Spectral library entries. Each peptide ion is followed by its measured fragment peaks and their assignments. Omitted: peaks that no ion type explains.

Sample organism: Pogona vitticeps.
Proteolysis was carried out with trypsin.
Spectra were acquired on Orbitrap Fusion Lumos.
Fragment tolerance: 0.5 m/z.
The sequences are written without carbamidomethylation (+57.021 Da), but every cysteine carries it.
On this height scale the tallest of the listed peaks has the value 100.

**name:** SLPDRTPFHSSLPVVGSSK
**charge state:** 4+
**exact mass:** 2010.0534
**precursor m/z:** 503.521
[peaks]
173.16 = 48 [a2]
201.20 = 12 [b2]
234.22 = 9 [y2]
337.32 = 16 [y7++]
360.21 = 11 [y4-H2O]
378.29 = 50 [y4]
459.33 = 12 [y5-H2O]
477.38 = 77 [y5]
526.34 = 13 [b9++]
551.36 = 10 [b5-H2O]
560.75 = 19 [b10-H2O++]
569.98 = 48 [b10++]
576.40 = 16 [y6]
604.27 = 51 [b11-H2O++ or y17+++]
613.55 = 42 [b11++]
661.04 = 100 [b12-H2O++]
670.11 = 99 [b12++]
673.41 = 38 [y7]
718.61 = 18 [b13++]
768.15 = 28 [b14++]
873.54 = 9 [y9]
960.55 = 17 [y10]
1138.58 = 9 [b10]
$$$$
Chance of being right: 0.99